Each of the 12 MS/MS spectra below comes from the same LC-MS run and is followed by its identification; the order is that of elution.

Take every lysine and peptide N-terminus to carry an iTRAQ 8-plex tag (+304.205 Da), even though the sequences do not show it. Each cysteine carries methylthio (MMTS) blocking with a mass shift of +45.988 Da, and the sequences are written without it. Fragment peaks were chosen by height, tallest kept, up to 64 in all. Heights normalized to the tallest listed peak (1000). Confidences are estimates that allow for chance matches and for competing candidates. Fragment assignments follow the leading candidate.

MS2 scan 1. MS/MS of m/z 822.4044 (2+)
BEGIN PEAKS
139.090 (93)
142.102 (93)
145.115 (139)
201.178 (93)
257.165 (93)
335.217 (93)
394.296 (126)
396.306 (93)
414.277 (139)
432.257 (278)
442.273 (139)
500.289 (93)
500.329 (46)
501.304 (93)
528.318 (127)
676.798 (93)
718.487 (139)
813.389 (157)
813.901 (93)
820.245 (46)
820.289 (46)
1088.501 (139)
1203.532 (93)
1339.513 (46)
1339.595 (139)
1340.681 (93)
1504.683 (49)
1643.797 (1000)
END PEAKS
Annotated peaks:
y2-17: 257.165
a1: 414.277
y4: 432.257
b1: 442.273
a2: 528.318
b11-18^2: 676.798
prec-18^2: 813.389
prec-17^2: 813.901
y11: 1088.501
prec: 1643.797
Candidate: HNGPNDASDGTVR, 90%
Precursor error: -1.4 ppm | Bonds covered: 3 of 12 | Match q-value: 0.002 | From protein: Heterogeneous nuclear ribonucleoprotein H3 (HNRNPH3, P31942)

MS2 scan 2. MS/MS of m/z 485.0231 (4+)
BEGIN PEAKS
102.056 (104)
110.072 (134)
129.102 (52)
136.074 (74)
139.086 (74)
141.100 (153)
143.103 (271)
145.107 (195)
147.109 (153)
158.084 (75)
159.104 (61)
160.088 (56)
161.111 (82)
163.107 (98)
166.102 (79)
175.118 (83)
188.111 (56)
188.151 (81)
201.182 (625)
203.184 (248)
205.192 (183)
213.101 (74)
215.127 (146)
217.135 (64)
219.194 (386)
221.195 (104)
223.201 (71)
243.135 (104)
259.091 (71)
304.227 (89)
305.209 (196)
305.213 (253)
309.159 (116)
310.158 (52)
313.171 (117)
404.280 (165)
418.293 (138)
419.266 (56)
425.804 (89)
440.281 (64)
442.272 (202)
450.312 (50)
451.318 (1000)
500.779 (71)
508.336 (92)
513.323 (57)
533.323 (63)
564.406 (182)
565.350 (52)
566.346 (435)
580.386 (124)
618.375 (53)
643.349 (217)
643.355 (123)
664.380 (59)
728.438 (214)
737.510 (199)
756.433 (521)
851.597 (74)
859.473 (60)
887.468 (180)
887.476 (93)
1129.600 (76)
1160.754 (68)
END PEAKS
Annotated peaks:
Imm-E: 102.056
Imm-H: 110.072
cleaved tag: 305.213
b3-18^2: 313.171
b1: 442.272
y1: 451.318
b6^2: 500.779
y2: 566.346
b3: 643.349
a4: 728.438
b4: 756.433
a5: 859.473
b5: 887.468
b7: 1129.600
Candidate: HSNLMLEELDK, 99%
Precursor error: +4.3 ppm | Bonds covered: 8 of 10 | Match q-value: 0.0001 | From protein: Band 4.1-like protein 2 (EPB41L2, O43491)

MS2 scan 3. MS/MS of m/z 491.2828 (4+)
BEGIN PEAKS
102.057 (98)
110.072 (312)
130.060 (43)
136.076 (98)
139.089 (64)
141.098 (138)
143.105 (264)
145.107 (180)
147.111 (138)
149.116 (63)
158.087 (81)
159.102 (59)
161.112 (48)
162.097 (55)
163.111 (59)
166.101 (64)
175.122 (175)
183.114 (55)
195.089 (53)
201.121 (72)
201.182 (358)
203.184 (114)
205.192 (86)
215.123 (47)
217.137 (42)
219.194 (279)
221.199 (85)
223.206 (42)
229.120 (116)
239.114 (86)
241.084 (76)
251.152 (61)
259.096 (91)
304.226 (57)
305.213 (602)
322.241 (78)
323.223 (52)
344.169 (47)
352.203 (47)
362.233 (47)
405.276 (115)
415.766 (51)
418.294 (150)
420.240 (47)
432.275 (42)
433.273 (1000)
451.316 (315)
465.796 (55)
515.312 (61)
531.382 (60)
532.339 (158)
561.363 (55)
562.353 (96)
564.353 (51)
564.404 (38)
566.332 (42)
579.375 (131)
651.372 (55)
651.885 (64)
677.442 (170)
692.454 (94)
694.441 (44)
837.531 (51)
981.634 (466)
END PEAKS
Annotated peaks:
Imm-H: 110.072
cleaved tag: 305.213
a1: 405.276
b1: 433.273
y1: 451.316
b2-17: 515.312
b2: 532.339
y2-18: 561.363
y2-17: 562.353
y2: 579.375
y8^2: 651.372
y3: 692.454
Candidate: QVEEELTHLQK, 99%
Precursor error: -1.1 ppm | Bonds covered: 6 of 10 | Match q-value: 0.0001 | From protein: Isoform 2 of Tropomyosin alpha-4 chain (TPM4, P67936-2)

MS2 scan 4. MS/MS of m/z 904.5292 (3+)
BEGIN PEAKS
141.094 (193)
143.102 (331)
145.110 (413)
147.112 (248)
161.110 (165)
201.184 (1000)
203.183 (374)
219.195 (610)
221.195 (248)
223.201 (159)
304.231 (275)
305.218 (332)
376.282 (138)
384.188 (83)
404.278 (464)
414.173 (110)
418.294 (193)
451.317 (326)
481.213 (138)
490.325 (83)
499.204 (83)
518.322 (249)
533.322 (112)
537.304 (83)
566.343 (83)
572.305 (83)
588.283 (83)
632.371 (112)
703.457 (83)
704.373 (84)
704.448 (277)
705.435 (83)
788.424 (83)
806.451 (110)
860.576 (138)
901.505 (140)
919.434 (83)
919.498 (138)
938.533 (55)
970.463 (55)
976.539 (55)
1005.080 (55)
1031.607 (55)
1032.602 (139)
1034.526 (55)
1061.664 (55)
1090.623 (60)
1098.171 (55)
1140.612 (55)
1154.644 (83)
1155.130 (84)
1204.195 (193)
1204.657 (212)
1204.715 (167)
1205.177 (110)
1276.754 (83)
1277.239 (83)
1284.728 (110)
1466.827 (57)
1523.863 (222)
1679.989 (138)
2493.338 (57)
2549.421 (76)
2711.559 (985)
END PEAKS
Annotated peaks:
a1: 376.282
b1: 404.278
y1: 451.317
a2: 490.325
b2: 518.322
b3: 632.371
y4: 704.448
b5-18: 788.424
y5: 860.576
b6-18: 901.505
b6: 919.498
y17-18^2: 1031.607
b7: 1032.602
y19^2: 1154.644
y11: 1523.863
y13: 1679.989
prec: 2711.559
Candidate: VNNSSLIGVGYTQTLRPGVK, 90%
Precursor error: +2.5 ppm | Bonds covered: 9 of 19 | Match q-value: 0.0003 | From protein: Non-selective voltage-gated ion channel VDAC2 (VDAC2, P45880)

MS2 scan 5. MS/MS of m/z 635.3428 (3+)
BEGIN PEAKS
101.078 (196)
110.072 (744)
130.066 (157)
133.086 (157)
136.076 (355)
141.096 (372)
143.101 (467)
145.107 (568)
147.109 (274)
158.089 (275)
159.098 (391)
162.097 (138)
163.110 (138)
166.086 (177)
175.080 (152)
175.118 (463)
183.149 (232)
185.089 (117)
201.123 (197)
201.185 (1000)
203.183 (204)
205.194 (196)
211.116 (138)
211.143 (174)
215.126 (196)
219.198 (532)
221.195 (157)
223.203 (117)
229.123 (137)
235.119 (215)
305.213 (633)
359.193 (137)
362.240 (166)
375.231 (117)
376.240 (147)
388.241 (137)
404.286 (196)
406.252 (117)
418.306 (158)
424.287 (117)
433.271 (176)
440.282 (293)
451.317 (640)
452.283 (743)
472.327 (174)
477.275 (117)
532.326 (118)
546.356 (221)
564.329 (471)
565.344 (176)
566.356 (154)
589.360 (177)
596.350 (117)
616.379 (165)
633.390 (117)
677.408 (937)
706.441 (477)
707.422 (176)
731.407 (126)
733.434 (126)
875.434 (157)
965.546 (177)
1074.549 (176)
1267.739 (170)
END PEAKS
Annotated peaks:
Imm-H: 110.072
y1: 175.118
cleaved tag: 305.213
y3: 375.231
a1: 424.287
b1: 452.283
y5: 616.379
y6: 731.407
y9: 1074.549
Candidate: FHQLDIDDLQSIR, 99%
Precursor error: -2.1 ppm | Bonds covered: 6 of 12 | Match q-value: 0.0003

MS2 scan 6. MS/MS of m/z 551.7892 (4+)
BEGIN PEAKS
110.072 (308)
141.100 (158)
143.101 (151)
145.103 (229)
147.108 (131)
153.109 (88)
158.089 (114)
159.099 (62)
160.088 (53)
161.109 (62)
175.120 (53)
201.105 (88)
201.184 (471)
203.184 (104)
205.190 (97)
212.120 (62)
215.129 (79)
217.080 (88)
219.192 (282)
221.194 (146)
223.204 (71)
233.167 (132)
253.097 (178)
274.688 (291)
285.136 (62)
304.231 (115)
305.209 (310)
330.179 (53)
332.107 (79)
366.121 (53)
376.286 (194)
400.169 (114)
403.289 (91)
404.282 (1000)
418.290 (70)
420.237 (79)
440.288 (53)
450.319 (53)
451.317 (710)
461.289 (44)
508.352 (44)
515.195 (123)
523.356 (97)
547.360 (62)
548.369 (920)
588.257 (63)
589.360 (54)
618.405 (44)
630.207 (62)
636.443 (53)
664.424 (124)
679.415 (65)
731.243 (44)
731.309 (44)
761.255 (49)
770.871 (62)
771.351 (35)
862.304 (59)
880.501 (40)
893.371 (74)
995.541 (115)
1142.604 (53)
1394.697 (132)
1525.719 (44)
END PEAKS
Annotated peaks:
Imm-H: 110.072
internal-TD: 217.080
y2^2: 274.688
internal-FH: 285.136
internal-TDD: 332.107
a1: 376.286
b1: 404.282
y1: 451.317
a2: 523.356
y2: 548.369
a3: 636.443
b3: 664.424
y3: 679.415
y10^2: 770.871
b5: 880.501
b6: 995.541
b7: 1142.604
b9: 1394.697
b10: 1525.719
Candidate: VFITDDFHDMMPK, 99%
Precursor error: +0.4 ppm | Bonds covered: 9 of 12 | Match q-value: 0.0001 | From protein: Endoplasmin (HSP90B1, P14625)

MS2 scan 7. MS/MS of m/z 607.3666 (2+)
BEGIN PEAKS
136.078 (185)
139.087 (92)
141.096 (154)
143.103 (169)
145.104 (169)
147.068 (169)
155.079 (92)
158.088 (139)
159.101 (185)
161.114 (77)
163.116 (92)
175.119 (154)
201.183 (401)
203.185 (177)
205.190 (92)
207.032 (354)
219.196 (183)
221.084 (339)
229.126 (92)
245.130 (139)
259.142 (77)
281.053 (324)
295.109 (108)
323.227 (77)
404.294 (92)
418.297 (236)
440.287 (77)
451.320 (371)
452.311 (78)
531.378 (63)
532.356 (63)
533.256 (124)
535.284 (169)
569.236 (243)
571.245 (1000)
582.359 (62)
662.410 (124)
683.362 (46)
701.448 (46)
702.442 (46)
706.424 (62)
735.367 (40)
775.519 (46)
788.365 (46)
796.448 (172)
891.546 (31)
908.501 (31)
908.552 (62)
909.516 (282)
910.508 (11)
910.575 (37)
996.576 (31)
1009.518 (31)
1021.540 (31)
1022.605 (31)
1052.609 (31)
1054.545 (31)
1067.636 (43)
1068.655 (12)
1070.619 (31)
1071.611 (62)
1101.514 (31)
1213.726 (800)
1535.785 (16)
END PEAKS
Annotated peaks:
Imm-Y: 136.078
y1: 175.119
y2-17: 259.142
b1: 418.297
b2: 531.378
y4-17: 535.284
b3: 662.410
y5: 683.362
b4: 775.519
y6: 796.448
prec: 1213.726
Candidate: LLMLYTR, 90%
Precursor error: -1.7 ppm | Bonds covered: 5 of 6 | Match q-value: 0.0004 | From protein: Nuclear pore complex protein Nup93 (NUP93, Q8N1F7)

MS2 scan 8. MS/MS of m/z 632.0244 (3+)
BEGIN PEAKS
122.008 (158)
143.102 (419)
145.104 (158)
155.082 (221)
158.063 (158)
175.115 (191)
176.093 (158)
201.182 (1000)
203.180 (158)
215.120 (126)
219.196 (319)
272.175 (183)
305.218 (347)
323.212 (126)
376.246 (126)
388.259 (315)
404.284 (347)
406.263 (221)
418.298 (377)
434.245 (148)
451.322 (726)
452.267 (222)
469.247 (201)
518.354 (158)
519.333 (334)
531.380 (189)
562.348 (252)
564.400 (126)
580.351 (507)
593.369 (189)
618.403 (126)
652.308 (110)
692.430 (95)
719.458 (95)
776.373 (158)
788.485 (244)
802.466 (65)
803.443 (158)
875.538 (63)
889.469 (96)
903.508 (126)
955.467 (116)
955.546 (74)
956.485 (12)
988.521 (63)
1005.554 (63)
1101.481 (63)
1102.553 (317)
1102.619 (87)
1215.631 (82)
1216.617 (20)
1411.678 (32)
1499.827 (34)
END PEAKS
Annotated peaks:
b1: 406.263
y1: 451.322
y2-18: 562.348
y2: 580.351
b3: 618.403
b4: 719.458
b5-18: 788.485
b7: 1102.553
b8: 1215.631
Candidate: TLVTSCFLVEK, 99%
Precursor error: -2.7 ppm | Bonds covered: 7 of 10 | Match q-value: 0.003 | From protein: Signal transducer and activator of transcription 6 (STAT6, P42226)

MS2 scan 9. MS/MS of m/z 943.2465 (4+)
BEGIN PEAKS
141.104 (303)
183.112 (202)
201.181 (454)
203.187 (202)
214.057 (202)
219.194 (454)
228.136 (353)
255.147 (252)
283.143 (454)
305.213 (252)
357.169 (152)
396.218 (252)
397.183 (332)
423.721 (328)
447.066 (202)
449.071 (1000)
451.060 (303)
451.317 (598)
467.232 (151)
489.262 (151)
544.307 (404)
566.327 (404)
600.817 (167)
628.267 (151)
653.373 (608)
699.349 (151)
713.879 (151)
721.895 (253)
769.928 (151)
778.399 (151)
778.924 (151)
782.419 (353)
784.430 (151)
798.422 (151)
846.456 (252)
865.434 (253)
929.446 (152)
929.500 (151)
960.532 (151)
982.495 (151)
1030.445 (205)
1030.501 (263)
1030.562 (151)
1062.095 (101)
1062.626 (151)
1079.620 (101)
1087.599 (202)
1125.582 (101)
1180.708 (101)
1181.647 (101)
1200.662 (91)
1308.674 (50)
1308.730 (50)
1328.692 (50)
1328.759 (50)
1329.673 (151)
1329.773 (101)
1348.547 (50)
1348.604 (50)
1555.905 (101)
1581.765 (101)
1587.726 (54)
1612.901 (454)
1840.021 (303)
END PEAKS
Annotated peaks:
cleaved tag: 305.213
internal-NPAN: 397.183
b4^2: 423.721
y1: 451.317
y3: 653.373
b9^2: 721.895
b10-17^2: 769.928
y4: 782.419
b11-17^2: 798.422
b4: 846.456
y5: 929.446
b14-17^2: 960.532
y6: 1030.501
b6: 1087.599
y7-18: 1125.582
b7: 1200.662
b11: 1612.901
b13: 1840.021
Candidate: FQEHLQLQNLGINPANIGFSTLTM(+15.99)ESDK, 90%
Precursor error: -1.0 ppm | Bonds covered: 11 of 27 | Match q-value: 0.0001 | From protein: Clathrin heavy chain 1 (CLTC, Q00610)

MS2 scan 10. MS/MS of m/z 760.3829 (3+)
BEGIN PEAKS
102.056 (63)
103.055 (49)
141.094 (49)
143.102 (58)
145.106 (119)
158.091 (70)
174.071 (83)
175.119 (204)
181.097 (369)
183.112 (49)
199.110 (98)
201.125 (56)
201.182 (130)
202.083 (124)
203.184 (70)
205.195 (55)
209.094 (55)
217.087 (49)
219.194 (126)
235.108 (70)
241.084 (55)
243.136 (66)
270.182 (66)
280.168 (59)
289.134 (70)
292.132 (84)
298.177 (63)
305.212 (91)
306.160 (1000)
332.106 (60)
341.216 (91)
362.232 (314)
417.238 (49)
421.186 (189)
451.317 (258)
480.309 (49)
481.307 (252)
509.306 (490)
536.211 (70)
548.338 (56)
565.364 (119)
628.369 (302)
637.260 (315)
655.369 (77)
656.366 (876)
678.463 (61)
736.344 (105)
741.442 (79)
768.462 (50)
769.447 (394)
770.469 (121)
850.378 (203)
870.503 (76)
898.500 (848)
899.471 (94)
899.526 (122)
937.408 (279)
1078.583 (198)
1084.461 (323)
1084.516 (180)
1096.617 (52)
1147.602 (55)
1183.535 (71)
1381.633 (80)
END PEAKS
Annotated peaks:
Imm-E: 102.056
y1-17: 158.091
y1: 175.119
internal-PT-18: 181.097
internal-TV-18: 183.112
internal-PT: 199.110
internal-TV: 201.125
internal-SN: 202.083
internal-FS: 235.108
internal-IE: 243.136
y2-17: 289.134
internal-PTV: 298.177
cleaved tag: 305.212
y2: 306.160
internal-TDD: 332.106
b1: 362.232
y3: 421.186
a2: 481.307
b2: 509.306
y4: 536.211
a3: 628.369
y5: 637.260
b3: 656.366
b4: 769.447
y7: 850.378
a5: 870.503
b5: 898.500
y8: 937.408
b7-18: 1078.583
y9: 1084.461
b7: 1096.617
y10: 1183.535
y12: 1381.633
Candidate: GFFIEPTVFSNVTDDMR, 99%
Precursor error: +1.0 ppm | Bonds covered: 14 of 16 | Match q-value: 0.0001 | From protein: Retinal dehydrogenase 2 (ALDH1A2, O94788)

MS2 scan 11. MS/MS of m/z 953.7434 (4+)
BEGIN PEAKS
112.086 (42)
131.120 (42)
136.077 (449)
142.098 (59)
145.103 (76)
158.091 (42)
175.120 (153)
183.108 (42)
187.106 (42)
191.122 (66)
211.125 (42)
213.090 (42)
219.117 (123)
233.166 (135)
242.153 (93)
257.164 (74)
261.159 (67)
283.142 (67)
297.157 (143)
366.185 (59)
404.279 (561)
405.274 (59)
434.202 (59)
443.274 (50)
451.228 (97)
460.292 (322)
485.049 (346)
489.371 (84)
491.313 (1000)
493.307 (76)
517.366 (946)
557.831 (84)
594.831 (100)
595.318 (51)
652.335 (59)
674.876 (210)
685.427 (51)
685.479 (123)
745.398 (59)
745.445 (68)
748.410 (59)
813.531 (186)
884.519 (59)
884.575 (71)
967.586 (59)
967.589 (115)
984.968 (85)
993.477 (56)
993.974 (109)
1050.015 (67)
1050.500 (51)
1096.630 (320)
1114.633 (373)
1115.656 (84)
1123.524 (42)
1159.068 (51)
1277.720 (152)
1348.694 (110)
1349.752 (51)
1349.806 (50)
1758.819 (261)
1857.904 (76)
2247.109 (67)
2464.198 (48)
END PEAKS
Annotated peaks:
Imm-R-17: 112.086
Imm-Y: 136.077
y1-17: 158.091
y1: 175.120
internal-SV: 187.106
internal-FI-28: 233.166
y2-17: 257.164
internal-FI: 261.159
internal-PAQ: 297.157
b1: 404.279
y4: 460.292
a2: 489.371
b2: 517.366
y11^2: 594.831
y12^2: 652.335
b7-18: 967.589
y18-17^2: 984.968
y18^2: 993.477
y18^2 13C: 993.974
y19^2: 1050.015
b8-18: 1096.630
b8: 1114.633
y21^2: 1159.068
b9: 1277.720
y16: 1758.819
y17: 1857.904
y22: 2464.198
Candidate: VLPAQATEYAFAFIQVPQDDDARTDAVDSVVR, 90%
Precursor error: +1.9 ppm | Bonds covered: 14 of 31 | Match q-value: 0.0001 | From protein: Staphylococcal nuclease domain-containing protein 1 (SND1, Q7KZF4)

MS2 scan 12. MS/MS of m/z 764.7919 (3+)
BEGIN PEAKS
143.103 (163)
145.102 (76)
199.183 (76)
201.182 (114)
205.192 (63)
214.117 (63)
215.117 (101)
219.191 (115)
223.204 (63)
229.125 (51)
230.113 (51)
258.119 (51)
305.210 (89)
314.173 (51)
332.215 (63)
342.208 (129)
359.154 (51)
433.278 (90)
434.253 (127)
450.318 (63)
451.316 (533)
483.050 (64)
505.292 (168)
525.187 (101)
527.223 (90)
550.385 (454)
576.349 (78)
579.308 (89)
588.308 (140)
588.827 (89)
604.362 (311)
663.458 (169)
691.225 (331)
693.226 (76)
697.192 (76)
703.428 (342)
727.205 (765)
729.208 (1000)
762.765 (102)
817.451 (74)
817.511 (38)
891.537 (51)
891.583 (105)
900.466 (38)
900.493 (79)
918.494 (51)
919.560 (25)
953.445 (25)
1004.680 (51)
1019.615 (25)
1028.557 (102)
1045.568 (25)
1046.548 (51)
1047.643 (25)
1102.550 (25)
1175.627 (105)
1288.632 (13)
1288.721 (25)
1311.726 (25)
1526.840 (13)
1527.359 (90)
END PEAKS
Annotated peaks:
cleaved tag: 305.210
internal-TQE: 359.154
b1: 434.253
y1: 451.316
b2: 505.292
y2: 550.385
b3: 604.362
y3: 663.458
b4: 703.428
y5: 891.583
b6-18: 900.493
y6: 1004.680
b7-18: 1028.557
b8: 1175.627
b9: 1288.721
Candidate: EAVVNTQELLDLLVK, 99%
Precursor error: -1.0 ppm | Bonds covered: 10 of 14 | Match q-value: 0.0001 | From protein: Pre-mRNA-processing-splicing factor 8 (PRPF8, Q6P2Q9)

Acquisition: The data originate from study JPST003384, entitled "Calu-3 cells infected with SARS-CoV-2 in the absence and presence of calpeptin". The sample comes from Homo sapiens. Conditions of this sample: strain: Calu-3; material: cells. The proteins underwent trypsin digestion. Acquired on TripleTOF 5600.